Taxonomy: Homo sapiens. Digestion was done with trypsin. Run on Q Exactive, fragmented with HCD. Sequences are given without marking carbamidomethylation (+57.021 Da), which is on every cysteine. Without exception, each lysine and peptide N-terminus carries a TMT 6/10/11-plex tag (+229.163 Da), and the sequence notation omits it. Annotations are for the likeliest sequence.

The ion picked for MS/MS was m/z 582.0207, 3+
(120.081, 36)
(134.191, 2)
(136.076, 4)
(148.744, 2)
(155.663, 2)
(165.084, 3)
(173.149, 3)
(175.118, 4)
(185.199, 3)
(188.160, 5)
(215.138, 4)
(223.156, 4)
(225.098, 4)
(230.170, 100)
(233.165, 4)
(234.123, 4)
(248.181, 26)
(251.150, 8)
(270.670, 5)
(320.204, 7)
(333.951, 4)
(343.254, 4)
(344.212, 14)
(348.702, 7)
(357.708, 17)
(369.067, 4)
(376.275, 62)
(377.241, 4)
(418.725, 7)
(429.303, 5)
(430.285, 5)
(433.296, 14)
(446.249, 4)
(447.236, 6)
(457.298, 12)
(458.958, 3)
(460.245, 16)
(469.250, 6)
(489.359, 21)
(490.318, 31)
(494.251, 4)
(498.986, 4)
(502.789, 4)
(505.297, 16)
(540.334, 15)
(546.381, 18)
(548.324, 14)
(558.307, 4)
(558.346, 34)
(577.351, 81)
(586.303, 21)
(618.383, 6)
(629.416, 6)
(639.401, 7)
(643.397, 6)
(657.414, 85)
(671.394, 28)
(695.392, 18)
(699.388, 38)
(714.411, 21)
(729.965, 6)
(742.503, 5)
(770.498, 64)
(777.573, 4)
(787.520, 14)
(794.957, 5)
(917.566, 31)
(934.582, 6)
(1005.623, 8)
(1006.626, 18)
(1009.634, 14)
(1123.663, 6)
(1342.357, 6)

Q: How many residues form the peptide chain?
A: Length: 11 residues.

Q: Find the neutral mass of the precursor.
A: 1743.040 Da, found by subtracting 1.00728 from the m/z and multiplying the difference by 3.

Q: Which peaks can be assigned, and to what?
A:
imm F: 120.081
int(IT): 215.138
int(LH-CO): 223.156
int(HS): 225.098
whole tag: 230.170
int(LH): 251.150
b1: 344.212
y4-H2O^2: 348.702
y4^2: 357.708
y1: 376.275
a2: 429.303
b2: 457.298
y2: 490.318
b3-H2O: 540.334
b3: 558.346
y3: 577.351
a4: 629.416
b4-H2O: 639.401
b4: 657.414
y4: 714.411
a5: 742.503
b5: 770.498
b6: 917.566

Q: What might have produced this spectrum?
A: NITVLFLHSNK (firm)

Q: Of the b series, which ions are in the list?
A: b1, b2, b3, b4, b5 and b6.

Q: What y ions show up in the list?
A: y1, y2, y3 and y4.